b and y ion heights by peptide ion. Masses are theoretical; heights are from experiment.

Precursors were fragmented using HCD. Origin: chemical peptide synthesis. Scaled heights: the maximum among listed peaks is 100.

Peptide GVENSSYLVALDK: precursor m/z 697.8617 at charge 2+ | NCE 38
147.113 28 y1
157.097 45 b2
262.140 76 y2
286.140 6 b3
375.224 47 y3
446.261 100 y4
487.215 2 b5
545.329 45 y5
658.413 28 y6
821.477 14 y7
908.509 10 y8
995.541 8 y9
1109.584 5 y10
1238.626 2 y11

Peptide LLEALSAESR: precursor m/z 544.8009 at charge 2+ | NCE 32
175.119 6 y1
227.175 48 b2
262.151 13 y2
331.677 1 y6++
356.218 18 b3
391.194 6 y3
427.255 11 b4
462.231 15 y4
549.263 55 y5
662.347 35 y6
733.384 51 y7
862.427 100 y8
975.511 11 y9

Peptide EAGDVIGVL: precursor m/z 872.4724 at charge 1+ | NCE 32
132.102 5 y1
201.087 11 b2
231.170 11 y2
288.192 7 y3
373.135 100 b4
401.276 16 y4
472.204 97 b5
585.288 23 b6
642.309 54 b7
741.378 15 b8